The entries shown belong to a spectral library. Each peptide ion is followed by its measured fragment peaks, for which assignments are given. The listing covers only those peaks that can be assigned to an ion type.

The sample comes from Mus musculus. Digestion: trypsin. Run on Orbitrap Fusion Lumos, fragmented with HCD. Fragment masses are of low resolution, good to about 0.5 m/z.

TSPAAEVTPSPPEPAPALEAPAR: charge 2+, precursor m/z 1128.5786
229.1	10	y2-NH3
268.1	9	b3-H2O
414.4	16	y4
539.4	15	b6-H2O
557.3	21	b6
638.3	16	b7-H2O
658.6	53	y13 2+
739.4	13	b8-H2O
757.5	21	b8
824.6	16	y8
941.5	9	b10
992.6	20	y10
1121.6	10	y11
1315.8	37	y13
1316.8	31	y13 M+1
1402.7	9	y14
1499.9	100	y15
1600.8	20	b17 or y16
Certainty: 0.99

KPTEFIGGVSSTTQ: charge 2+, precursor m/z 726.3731
129.1	67	y1-H2O
147.1	85	y1
226.2	24	b2
248.1	66	y2
310.3	18	b3-NH3
327.3	18	b3
428.3	17	a4
438.3	62	b4-H2O
456.3	100	b4
830.4	16	b8
929.6	31	b9
930.5	20	b9 M+1
999.5	19	b10-NH3
1016.6	30	b10
1017.5	19	b10 M+1
1103.7	11	b11
1204.6	14	b12
1305.7	14	b13
Certainty: 0.99